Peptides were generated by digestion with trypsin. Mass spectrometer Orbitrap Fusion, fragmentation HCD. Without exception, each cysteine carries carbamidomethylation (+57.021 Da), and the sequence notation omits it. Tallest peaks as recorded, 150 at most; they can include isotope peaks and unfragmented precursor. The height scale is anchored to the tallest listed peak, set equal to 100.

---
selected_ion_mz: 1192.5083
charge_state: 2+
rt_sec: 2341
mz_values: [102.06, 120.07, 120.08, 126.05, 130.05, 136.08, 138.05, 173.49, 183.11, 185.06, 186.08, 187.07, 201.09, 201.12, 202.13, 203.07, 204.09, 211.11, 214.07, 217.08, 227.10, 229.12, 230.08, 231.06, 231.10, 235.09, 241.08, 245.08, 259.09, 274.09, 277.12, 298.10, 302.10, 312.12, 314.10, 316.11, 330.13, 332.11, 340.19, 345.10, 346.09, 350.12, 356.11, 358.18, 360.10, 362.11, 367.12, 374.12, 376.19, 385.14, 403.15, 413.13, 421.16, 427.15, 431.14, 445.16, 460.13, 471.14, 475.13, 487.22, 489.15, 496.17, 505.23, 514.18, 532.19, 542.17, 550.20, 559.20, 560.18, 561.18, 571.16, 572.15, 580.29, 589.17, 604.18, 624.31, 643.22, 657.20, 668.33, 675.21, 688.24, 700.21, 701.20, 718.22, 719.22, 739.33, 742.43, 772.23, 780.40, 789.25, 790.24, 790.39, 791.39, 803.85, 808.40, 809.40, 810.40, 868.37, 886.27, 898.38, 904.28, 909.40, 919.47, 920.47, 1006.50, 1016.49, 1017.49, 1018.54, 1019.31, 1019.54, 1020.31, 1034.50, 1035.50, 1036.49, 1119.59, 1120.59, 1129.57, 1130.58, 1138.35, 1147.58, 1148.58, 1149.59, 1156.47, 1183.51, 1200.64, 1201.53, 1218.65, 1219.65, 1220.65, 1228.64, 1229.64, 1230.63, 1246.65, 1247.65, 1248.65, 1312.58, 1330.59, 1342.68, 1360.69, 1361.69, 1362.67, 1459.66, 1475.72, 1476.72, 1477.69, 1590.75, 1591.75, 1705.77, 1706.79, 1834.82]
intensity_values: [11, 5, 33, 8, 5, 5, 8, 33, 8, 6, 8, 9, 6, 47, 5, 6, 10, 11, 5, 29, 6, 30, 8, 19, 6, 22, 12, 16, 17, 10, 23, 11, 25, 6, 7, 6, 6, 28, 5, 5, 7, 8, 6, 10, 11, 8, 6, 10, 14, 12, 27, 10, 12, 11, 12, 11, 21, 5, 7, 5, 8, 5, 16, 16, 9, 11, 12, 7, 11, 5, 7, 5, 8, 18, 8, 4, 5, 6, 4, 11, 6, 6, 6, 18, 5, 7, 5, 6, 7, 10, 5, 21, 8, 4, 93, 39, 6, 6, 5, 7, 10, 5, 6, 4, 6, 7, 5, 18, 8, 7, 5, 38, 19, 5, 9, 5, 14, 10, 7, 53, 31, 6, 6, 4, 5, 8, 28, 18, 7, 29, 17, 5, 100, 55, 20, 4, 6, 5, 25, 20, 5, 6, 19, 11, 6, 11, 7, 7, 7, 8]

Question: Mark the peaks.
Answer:
ion	m/z
y1	120.07
y2	235.09
y3	350.12
y4	421.16
y5	550.20
b2	229.12
b3	376.19
b4	505.23
b6	808.40
b8	1034.50
b9	1147.58
b10	1246.65
b11	1360.69
b12	1475.72
b13	1590.75
b14	1705.77
b15	1834.82
y2-H2O	217.08
y3-H2O	332.11
y4-H2O	403.15
y5-H2O	532.19
b2-H2O	211.11
b3-H2O	358.18
b4-H2O	487.22
b6-H2O	790.39
b8-H2O	1016.49
b9-H2O	1129.57
b10-H2O	1228.64
b11-H2O	1342.68
b15-NH3 2+	909.40
a1	102.06
a2	201.12
a6	780.40
a8	1006.50
a10	1218.65
internal-AD	187.07
internal-EA	201.09
internal-DD-CO	203.07
internal-PE	227.10
internal-ND	230.08
internal-DD	231.06
internal-EE-CO	231.10
internal-EE-H2O	241.08
internal-DE	245.08
internal-EE	259.09
internal-FE	277.12
internal-EAD-H2O	298.10
internal-ADD	302.10
internal-EEA-H2O	312.12
internal-EAD	316.11
internal-EEA	330.13
internal-PEL	340.19
internal-NDD	345.10
internal-DDD	346.09
internal-DEE-H2O	356.11
internal-DDE	360.10
internal-DEE	374.12
internal-EADD	431.14
internal-DEEA	445.16
internal-NDDD	460.13
internal-DDDE	475.13
internal-DDEE	489.15
internal-FEFR	580.29
internal-PELVND	668.33
imm. F	120.08
a2 isotope	202.13
b6-H2O isotope	791.39
b6 isotope	809.40
b6 2nd isotope	810.40
b8-H2O isotope	1017.49
b8 isotope	1035.50
b9-H2O isotope	1130.58
b9 isotope	1148.58
b9 2nd isotope	1149.59
a10 isotope	1219.65
a10 2nd isotope	1220.65
b10-H2O isotope	1229.64
b10-H2O 2nd isotope	1230.63
b10 isotope	1247.65
b10 2nd isotope	1248.65
b11 isotope	1361.69
b12 isotope	1476.72
b13 isotope	1591.75

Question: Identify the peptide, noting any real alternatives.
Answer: EVFEFRPELVNDDDEEADDT
Confidence in the match: 0.99

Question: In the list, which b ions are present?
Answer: b2, b3, b4, b6, b8, b9, b10, b11, b12, b13, b14 and b15.